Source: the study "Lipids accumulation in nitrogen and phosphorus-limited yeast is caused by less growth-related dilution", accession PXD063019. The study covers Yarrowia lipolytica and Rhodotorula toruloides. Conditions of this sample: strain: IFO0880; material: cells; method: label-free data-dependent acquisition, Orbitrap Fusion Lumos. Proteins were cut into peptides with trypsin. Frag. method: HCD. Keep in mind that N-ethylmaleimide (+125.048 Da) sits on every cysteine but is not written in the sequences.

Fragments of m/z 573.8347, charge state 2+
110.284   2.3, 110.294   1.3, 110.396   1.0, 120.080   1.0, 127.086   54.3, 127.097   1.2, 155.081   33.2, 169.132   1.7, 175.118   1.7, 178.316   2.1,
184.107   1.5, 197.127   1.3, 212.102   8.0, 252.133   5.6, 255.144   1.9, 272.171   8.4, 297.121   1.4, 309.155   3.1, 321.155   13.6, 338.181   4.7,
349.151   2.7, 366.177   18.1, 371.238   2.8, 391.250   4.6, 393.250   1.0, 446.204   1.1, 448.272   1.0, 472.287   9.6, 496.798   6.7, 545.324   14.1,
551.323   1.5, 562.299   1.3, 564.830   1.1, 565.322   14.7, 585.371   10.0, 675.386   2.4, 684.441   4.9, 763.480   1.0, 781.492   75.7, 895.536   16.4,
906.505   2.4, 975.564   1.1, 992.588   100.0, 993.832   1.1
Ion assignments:
175.118	y1
272.171	y2
371.238	y3
472.287	y4
585.371	y5
684.441	y6
781.492	y7
391.250	y7++
895.536	y8
448.272	y8++
992.588	y9
496.798	y9++
545.324	y10++
155.081	b2
252.133	b3
366.177	b4
562.299	b6
675.386	b7
255.144	y2-NH3
763.480	y7-H2O
975.564	y9-NH3
349.151	b4-NH3
446.204	b5-NH3
127.086	a2
338.181	a4
564.830	prec-H2O++
565.322	prec-NH3++
169.132	internal-PV-CO
184.107	internal-PN-CO
197.127	internal-PV
212.102	internal-PN
309.155	internal-PPN
Best candidate: GPPNPVLTVPR
Assignment confidence: very strong, 99%
PTMs: none
Calculated mass: 1145.6557 Da
Precursor error: -0.7 ppm
Matched intensity: 93%
Backbone bonds with an ion: 10 of 10
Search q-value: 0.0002
Neutral mass: 1145.655 Da
Order not fixed by the main ion series: none